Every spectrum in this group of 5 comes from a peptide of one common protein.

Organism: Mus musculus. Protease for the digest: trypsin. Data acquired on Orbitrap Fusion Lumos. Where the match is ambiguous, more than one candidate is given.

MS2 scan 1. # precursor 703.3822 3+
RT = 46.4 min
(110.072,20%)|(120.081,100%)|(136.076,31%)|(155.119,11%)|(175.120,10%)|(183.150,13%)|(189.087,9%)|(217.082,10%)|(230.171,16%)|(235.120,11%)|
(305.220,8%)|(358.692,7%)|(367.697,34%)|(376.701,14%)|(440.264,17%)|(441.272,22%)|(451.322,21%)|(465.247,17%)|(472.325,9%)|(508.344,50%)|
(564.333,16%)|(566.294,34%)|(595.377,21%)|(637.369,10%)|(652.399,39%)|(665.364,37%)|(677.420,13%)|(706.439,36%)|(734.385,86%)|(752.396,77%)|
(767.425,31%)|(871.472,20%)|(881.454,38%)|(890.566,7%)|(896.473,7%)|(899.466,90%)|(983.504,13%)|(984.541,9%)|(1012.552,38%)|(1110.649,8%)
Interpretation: (+304.21)-C(+57.02)TVSFLLSEDGSGK(+304.21)
ID confidence: 99%
Fragment ions:
451.322: y1
508.344: y2
595.377: y3
652.399: y4
767.425: y5
896.473: y6
983.504: y7
465.247: b1
566.294: b2
665.364: b3
752.396: b4
899.466: b5
1012.552: b6
734.385: b4-H2O
881.454: b5-H2O
637.369: a3
871.472: a5
189.087: int. SE-CO
217.082: int. SE
120.081: imm F

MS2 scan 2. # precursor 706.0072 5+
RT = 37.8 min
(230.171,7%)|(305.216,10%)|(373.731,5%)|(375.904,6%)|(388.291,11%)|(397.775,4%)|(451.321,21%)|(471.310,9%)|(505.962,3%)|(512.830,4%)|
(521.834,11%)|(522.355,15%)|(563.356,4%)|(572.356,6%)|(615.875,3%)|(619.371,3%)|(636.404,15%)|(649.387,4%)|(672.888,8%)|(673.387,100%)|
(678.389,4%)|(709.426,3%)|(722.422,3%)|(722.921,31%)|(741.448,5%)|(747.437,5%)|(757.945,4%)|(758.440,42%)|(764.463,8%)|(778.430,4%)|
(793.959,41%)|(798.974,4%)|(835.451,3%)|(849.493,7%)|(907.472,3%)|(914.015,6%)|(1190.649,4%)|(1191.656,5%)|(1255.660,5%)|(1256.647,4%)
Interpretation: (+304.21)-GK(+304.21)FTTSDVAAIETDK(+304.21)EGVQNAK(+304.21)
ID confidence: 99%
Fragment ions:
451.321: y1
522.355: y2
636.404: y3
764.463: y4
741.448: y8²⁺
798.974: y9²⁺
849.493: y10²⁺
914.015: y11²⁺
397.775: b2²⁺
471.310: b3²⁺
521.834: b4²⁺
572.356: b5²⁺
615.875: b6²⁺
673.387: b7²⁺
722.921: b8²⁺
758.440: b9²⁺
793.959: b10²⁺
619.371: y3-NH3
747.437: y4-NH3
512.830: b4-H2O²⁺
563.356: b5-H2O²⁺
649.387: int. TDK(+304.21)
778.430: int. ETDK(+304.21)
305.216: tag ion

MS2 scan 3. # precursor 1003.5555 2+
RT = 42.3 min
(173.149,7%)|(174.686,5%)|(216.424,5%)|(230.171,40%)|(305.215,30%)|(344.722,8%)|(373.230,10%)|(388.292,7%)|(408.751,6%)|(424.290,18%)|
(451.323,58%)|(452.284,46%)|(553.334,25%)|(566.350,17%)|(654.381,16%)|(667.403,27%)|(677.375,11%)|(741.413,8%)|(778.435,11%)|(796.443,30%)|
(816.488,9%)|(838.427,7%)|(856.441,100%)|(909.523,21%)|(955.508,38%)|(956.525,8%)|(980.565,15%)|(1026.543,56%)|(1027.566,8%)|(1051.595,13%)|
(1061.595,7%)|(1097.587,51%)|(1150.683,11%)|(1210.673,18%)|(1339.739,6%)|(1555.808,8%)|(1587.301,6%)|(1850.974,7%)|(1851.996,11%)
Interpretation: (+304.21)-FTTSDVAAIETDK(+304.21)
ID confidence: 99%
Fragment ions:
451.323: y1
566.350: y2
667.403: y3
796.443: y4
909.523: y5
980.565: y6
1051.595: y7
1150.683: y8
452.284: b1
553.334: b2
654.381: b3
741.413: b4
856.441: b5
955.508: b6
1026.543: b7
1097.587: b8
1210.673: b9
1555.808: b12
778.435: y4-H2O
838.427: b5-H2O
424.290: a1
305.215: tag ion

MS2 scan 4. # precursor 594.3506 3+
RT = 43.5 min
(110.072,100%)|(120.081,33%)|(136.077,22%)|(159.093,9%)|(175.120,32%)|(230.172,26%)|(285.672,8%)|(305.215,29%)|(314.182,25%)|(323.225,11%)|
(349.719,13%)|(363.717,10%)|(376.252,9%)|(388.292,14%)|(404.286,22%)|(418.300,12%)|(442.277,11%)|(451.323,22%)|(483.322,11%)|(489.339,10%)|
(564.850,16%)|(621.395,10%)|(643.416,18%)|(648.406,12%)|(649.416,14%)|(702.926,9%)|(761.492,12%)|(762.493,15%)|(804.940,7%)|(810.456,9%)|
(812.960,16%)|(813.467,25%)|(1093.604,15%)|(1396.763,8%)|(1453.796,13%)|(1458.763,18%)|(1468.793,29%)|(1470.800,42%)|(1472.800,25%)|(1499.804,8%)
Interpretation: (+304.21)-IDK(+304.21)YLYAMR
ID confidence: 99%
Fragment ions:
175.120: y1
418.300: b1
483.322: b3²⁺
564.850: b4²⁺
621.395: b5²⁺
702.926: b6²⁺
136.077: imm Y
305.215: tag ion

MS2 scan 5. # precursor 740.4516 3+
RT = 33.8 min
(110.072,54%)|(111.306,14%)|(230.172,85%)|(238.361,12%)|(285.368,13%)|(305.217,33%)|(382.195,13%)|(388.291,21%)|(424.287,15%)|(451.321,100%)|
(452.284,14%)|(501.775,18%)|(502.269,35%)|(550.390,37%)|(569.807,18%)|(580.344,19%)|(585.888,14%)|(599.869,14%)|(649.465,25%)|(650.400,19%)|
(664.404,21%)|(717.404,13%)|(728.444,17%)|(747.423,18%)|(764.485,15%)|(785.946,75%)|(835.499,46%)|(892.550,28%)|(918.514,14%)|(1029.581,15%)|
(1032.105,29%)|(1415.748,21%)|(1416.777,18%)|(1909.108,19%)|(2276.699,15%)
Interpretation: (+304.21)-FK(+304.21)ASGVEGADVVK(+304.21)
ID confidence: 99%
Fragment ions:
451.321: y1
550.390: y2
649.465: y3
764.485: y4
892.550: y6
452.284: b1
599.869: b6²⁺
664.404: b7²⁺
785.946: b10²⁺
580.344: y9-H2O²⁺
424.287: a1
305.217: tag ion

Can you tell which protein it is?
Hexokinase-1 (Hk1, P17710).

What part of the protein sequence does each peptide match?
IDKYLYAMR (78-86), FKASGVEGADVVK (231-243), GKFTTSDVAAIETDKEGVQNAK (388-409), FTTSDVAAIETDK (390-402), CTVSFLLSEDGSGK (942-955).

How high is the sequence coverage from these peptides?
Of the 974 residues in the protein, the peptides cover 58, or 6%.